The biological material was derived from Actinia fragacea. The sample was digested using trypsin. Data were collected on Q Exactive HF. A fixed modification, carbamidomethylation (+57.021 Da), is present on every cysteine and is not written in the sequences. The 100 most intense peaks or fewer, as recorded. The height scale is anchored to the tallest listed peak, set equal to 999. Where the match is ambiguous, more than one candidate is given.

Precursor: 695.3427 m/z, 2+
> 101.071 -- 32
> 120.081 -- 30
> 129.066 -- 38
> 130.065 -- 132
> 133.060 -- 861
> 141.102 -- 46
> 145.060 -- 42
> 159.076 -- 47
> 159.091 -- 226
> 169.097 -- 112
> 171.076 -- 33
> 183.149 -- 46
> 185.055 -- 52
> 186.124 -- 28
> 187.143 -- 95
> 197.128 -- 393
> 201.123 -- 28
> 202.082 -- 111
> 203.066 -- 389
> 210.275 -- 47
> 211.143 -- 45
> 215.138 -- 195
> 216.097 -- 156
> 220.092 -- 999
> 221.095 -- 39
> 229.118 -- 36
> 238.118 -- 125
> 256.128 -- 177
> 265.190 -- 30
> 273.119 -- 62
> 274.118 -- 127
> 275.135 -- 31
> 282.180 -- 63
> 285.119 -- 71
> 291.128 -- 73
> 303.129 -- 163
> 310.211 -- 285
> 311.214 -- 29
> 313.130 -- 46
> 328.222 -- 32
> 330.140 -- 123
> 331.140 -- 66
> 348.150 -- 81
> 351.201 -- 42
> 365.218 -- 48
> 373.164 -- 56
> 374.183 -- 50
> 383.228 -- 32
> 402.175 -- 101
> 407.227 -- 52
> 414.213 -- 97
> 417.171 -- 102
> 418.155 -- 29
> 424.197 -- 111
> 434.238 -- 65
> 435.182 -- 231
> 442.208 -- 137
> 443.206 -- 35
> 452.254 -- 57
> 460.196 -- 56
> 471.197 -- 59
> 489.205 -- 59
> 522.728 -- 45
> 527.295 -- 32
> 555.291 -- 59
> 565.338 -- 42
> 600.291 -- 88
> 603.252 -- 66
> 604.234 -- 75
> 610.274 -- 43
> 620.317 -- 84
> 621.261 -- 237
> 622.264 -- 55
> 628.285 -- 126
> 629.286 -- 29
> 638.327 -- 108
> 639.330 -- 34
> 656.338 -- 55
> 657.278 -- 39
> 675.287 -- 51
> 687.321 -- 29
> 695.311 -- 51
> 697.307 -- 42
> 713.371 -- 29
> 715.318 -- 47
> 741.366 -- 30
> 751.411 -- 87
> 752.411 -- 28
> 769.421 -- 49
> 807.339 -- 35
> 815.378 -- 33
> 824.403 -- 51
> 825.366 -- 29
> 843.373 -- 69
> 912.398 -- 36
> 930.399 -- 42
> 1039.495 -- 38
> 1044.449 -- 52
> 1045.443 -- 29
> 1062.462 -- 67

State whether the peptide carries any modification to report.
No.

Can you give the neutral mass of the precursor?
Mass (neutral) 1388.671 Da, computed as (m/z − 1.00728) × 2.

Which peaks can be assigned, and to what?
[(133.060, "y1"), (220.092, "y2"), (291.128, "y3"), (348.150, "y4"), (435.182, "y5"), (621.261, "y6"), (807.339, "y7"), (1062.462, "y10"), (215.138, "b2"), (328.222, "b3"), (769.421, "b7"), (202.082, "y2-H2O"), (203.066, "y2-NH3"), (273.119, "y3-H2O"), (330.140, "y4-H2O"), (417.171, "y5-H2O"), (418.155, "y5-NH3"), (603.252, "y6-H2O"), (604.234, "y6-NH3"), (1044.449, "y10-H2O"), (197.128, "b2-H2O"), (310.211, "b3-H2O"), (565.338, "b6-H2O"), (751.411, "b7-H2O"), (187.143, "a2"), (101.071, "GA-CO internal"), (129.066, "GA internal"), (141.102, "PA-CO internal"), (145.060, "SG internal"), (159.076, "AS internal"), (169.097, "PA internal"), (183.149, "LP-CO internal"), (211.143, "LP internal"), (216.097, "SGA internal"), (238.118, "PAS-H2O internal"), (256.128, "PAS internal"), (274.118, "SW internal"), (282.180, "LPA internal"), (303.129, "SGAS internal"), (313.130, "WSG-H2O internal"), (331.140, "WSG internal"), (373.164, "WW internal"), (383.228, "TLPA internal"), (402.175, "WSGA internal"), (442.208, "PASW internal"), (460.196, "SWW internal"), (628.285, "PASWW internal"), (715.318, "PASWWS internal"), (159.091, "imm W"), (221.095, "y2 isotope"), (311.214, "b3-H2O isotope"), (622.264, "y6 isotope"), (629.286, "PASWW internal isotope"), (752.411, "b7-H2O isotope")]

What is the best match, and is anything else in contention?
1. ITLPASWWSGASN (very high)

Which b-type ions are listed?
b2, b3 and b7.